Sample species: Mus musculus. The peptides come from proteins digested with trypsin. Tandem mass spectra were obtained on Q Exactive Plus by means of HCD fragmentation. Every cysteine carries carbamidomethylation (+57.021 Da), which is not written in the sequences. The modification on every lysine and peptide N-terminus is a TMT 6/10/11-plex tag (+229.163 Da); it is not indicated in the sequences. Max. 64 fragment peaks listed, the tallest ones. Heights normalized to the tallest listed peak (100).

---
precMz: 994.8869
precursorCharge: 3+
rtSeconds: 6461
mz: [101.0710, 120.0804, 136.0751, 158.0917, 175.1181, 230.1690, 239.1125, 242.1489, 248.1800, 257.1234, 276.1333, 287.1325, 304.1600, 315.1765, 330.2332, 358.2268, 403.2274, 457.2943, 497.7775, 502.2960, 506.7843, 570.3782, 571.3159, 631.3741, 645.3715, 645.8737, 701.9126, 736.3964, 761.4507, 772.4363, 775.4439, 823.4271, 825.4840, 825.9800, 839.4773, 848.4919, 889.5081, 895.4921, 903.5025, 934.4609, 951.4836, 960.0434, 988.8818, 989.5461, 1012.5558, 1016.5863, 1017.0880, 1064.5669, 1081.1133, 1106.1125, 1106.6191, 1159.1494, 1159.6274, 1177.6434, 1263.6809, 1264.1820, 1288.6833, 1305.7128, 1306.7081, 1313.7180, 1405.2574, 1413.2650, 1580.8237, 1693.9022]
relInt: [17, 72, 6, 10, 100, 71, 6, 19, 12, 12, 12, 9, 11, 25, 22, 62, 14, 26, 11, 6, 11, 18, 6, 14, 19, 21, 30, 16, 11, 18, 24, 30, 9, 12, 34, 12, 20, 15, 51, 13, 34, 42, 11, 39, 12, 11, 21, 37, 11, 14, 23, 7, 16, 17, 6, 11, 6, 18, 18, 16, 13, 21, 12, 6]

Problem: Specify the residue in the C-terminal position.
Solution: Residue: arginine (R).

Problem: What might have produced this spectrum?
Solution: QVLSDRTFLLFQQLIQSSFVVER
Confidence in the match: high

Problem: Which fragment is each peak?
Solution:
mz,ion
101.0710,imm. Q
120.0804,imm. F
158.0917,y1-NH3
175.1181,y1
230.1690,tag ion
242.1489,QL internal
257.1234,QQ internal
276.1333,FQ internal
287.1325,y2-NH3
304.1600,y2
330.2332,a1
358.2268,b1
403.2274,y3
457.2943,b2
502.2960,y4
506.7843,b7-NH3++
570.3782,b3
645.3715,b9++
645.8737,b9++ M+1
701.9126,b10++
736.3964,y6
772.4363,b5
775.4439,b11++
823.4271,y7
839.4773,b12++
895.4921,y15-NH3++
903.5025,b13++
934.4609,y8-NH3
951.4836,y8
960.0434,b14++
988.8818,precursor-H2O+++
1012.5558,b7-NH3
1016.5863,b15++
1017.0880,b15++ M+1
1064.5669,y9
1106.1125,y18++
1106.6191,y18++ M+1
1159.6274,b8-NH3
1177.6434,y10
1263.6809,y21++
1264.1820,y21++ M+1
1288.6833,y11-NH3
1305.7128,y11
1306.7081,y11 M+1
1580.8237,y13

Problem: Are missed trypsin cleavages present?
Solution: It contains 1, located after R6.

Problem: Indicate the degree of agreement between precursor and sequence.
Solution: The calculated m/z equals 994.8920; accordingly, the error equals -5.1 ppm.

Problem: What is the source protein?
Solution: Signal transducer and activator of transcription 1 (Stat1, P42225), residues 299 to 321.

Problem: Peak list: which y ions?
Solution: y1, y2, y3, y4, y6, y7, y8, y9, y10, y11, y13, y18 and y21.